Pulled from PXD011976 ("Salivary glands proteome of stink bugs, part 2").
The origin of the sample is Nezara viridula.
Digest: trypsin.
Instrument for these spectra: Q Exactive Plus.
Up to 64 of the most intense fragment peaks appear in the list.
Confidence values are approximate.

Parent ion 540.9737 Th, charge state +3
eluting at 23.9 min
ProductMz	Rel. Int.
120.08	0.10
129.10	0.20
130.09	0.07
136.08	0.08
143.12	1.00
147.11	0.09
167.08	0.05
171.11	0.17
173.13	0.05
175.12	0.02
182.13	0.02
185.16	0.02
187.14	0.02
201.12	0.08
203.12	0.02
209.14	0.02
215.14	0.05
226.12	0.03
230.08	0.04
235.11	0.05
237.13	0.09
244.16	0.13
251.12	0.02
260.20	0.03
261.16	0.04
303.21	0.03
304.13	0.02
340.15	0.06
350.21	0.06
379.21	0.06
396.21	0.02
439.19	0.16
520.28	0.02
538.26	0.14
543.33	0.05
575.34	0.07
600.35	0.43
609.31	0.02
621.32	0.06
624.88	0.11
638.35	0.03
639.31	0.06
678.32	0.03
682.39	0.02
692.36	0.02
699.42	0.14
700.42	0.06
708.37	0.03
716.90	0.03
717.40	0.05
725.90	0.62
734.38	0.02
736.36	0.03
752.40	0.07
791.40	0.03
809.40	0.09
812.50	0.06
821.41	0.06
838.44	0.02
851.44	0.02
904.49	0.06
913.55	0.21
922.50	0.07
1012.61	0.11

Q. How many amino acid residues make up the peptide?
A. 16 residues long.

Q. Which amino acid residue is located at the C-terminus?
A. Lysine [K].

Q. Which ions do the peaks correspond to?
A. {"147.11": "y1", "244.16": "y2", "543.33": "y5", "600.35": "y6", "699.42": "y7", "350.21": "y7^2", "812.50": "y8", "913.55": "y9", "1012.61": "y10", "575.34": "y11^2", "624.88": "y12^2", "682.39": "y13^2", "725.90": "y14^2", "171.11": "b2", "609.31": "b6", "708.37": "b7", "809.40": "b8", "922.50": "b9", "129.10": "y1-H2O", "130.09": "y1-NH3", "716.90": "y14-H2O^2", "717.40": "y14-NH3^2", "791.40": "b8-H2O", "396.21": "b8-H2O^2", "904.49": "b9-H2O", "143.12": "a2", "173.13": "IS-CO internal", "187.14": "TL-CO internal", "201.12": "IS internal", "209.14": "VH-CO internal", "215.14": "TL internal", "237.13": "VH internal", "439.19": "SDVH internal"}

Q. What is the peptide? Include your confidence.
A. GISDVHVTLVGGNKPK
How sure: 0.99

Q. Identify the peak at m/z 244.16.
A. Ion y2 is the peak at m/z 244.16: the last 2 residues (PK), charge 1+.

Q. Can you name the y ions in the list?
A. y1, y2, y5, y6, y7, y8, y9, y10, y11, y12, y13 and y14.

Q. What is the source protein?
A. Apolipophorin (NEZAVI_LOCUS2652, A0A9P0E3J0), residues 3112 to 3127.